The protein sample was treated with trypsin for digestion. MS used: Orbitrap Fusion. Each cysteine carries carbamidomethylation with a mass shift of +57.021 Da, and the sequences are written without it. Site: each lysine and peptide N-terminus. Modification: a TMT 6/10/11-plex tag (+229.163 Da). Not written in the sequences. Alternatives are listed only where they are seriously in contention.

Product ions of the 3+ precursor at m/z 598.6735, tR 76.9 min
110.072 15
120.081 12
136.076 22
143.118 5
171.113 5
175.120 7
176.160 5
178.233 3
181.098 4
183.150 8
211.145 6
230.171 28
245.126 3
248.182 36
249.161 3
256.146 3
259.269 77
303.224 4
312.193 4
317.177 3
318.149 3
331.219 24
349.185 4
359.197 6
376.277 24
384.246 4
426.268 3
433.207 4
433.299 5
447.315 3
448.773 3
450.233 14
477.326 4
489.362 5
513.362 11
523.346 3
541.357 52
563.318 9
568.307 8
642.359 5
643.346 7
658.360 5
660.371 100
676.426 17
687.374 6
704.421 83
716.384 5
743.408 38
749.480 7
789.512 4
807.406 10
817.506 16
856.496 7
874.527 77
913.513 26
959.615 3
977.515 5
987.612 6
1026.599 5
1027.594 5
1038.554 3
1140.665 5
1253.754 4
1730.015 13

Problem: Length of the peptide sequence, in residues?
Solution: Its length is 14 residues.

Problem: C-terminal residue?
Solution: Arginine (R)

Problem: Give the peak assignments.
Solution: 175.120 [y1], 349.185 [y3], 450.233 [y4], 563.318 [y5], 660.371 [y6], 807.406 [y7], 977.515 [y9], 331.219 [b1], 541.357 [b3], 704.421 [b4], 817.506 [b5], 874.527 [b6], 987.612 [b7], 245.126 [y2-17], 433.207 [y4-17], 642.359 [y6-18], 643.346 [y6-17], 743.408 [y7-64], 856.496 [y8-64], 913.513 [y9-64], 1026.599 [y10-64], 523.346 [b3-18], 303.224 [a1], 513.362 [a3], 676.426 [a4], 789.512 [a5], 959.615 [a7], 143.118 [int(IG-28)], 171.113 [int(IG)], 183.150 [int(PI-28)], 211.145 [int(PI)], 312.193 [int(PLT)], 318.149 [int(GIM[Oxidation])], 136.076 [Y immonium], 230.171 [tag ion]

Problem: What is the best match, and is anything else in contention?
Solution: TPIYIGIM[Oxidation]PLTSSR [confident]

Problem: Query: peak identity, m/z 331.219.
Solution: You are looking at b1 at m/z 331.219, which corresponds to the first residue (T), charge 1+.